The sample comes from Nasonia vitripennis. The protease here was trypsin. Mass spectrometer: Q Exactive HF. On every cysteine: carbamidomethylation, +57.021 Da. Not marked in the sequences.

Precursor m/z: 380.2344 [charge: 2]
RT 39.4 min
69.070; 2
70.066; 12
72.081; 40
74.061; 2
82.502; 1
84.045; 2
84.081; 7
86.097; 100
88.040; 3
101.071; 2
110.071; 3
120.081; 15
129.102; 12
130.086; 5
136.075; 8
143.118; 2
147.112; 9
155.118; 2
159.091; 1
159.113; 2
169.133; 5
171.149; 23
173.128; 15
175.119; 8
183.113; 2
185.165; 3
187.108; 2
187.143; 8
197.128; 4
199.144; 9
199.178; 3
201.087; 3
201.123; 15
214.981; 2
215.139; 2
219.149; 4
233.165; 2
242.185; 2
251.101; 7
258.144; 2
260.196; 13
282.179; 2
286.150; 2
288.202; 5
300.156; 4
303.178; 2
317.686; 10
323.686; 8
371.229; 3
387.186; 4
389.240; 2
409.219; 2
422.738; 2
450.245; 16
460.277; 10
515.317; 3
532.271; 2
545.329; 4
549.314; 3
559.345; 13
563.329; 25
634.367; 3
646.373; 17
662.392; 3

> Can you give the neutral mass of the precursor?
Using (m/z − 1.00728) × 2, the mass is 758.454 Da.

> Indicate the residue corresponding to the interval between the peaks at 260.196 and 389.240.
The gap is 129.044, which matches glutamate (E), residue mass 129.043.

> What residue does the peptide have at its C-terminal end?
K, lysine.

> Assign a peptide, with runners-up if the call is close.
- LSVAELK, probability 0.95

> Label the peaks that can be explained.
* 147.112 = y1
* 260.196 = y2
* 389.240 = y3
* 460.277 = y4
* 559.345 = y5
* 646.373 = y6
* 323.686 = y6++
* 201.123 = b2
* 371.229 = b4
* 129.102 = y1-H2O
* 130.086 = y1-NH3
* 242.185 = y2-H2O
* 183.113 = b2-H2O
* 282.179 = b3-H2O
* 173.128 = a2
* 159.113 = int(SV-CO)
* 187.108 = int(SV)
* 201.087 = int(AE)
* 258.144 = int(SVA)
* 300.156 = int(VAE)
* 387.186 = int(SVAE)
* 72.081 = immonium V
* 84.045 = immonium E-H2O
* 84.081 = immonium K-NH3
* 86.097 = immonium L/I